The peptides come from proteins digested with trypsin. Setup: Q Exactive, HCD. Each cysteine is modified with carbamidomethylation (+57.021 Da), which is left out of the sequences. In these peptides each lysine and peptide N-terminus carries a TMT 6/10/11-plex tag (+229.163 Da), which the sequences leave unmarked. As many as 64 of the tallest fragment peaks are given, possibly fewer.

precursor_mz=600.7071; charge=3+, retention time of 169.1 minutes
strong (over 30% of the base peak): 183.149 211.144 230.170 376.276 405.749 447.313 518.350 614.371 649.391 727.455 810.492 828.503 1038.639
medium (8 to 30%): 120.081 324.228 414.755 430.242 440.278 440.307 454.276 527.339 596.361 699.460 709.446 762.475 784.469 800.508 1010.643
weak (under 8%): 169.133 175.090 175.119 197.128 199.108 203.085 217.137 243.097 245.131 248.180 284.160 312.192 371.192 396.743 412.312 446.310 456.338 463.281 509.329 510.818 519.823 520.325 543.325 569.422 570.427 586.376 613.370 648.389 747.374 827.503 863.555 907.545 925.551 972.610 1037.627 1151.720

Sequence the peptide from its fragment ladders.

With a charge of 3+, the precursor at m/z 600.7071 amounts to 1799.099 Da as a neutral molecule.

y ladder from the C-terminus, baseline water + proton = 19.018:
y1 376.276: +357.258 = K(+229.16)
y2 447.313: +71.037 = A
y3 518.350: +71.037 = A
y4 649.391: +131.041 = M
y5 762.475: +113.084 = L/I
y7 972.610: +210.135 = a mass that would fit L/I + P
MH+ - last y ion: 827.50 = residues left unassigned

We read the b series from the N-terminus, starting from a proton (1.007):
b2 440.307: +439.300 = a mass that would fit L/I + P, after taking off the terminal +229.16
b3 527.339: +87.032 = S
b4 614.371: +87.032 = S
b5 727.455: +113.084 = L/I
b6 828.503: +101.048 = T
b7 925.551: +97.048 = P
b8 1038.639: +113.088 = L/I
b9 1151.720: +113.081 = L/I

Sequence with mass gaps: [gap 439.300]SSLTPLLMAAK. L stands for leucine or isoleucine, which have the same mass.

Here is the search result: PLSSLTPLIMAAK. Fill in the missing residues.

Gap 439.300 -> (+229.16)-PL (439.300)
Calculated mass 1799.100 Da; observed 1799.099 Da.

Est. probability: 99%
Assignments:
175.090	internal MA-CO
183.149	internal PL-CO
199.108	internal TP
203.085	internal MA
211.144	internal PL
217.137	internal IM-CO
230.170	tag ion
245.131	internal IM
312.192	internal LTP
324.228	internal PLI
376.276	y1
412.312	a2
440.307	b2
447.313	y2
454.276	y11+++
509.329	b3-H2O
518.350	y3
527.339	b3
586.376	a4
596.361	b4-H2O
614.371	b4
649.391	y4
699.460	a5
709.446	b5-H2O
727.455	b5
762.475	y5
800.508	a6
810.492	b6-H2O
828.503	b6
907.545	b7-H2O
925.551	b7
972.610	y7
1010.643	a8
1038.639	b8
1151.720	b9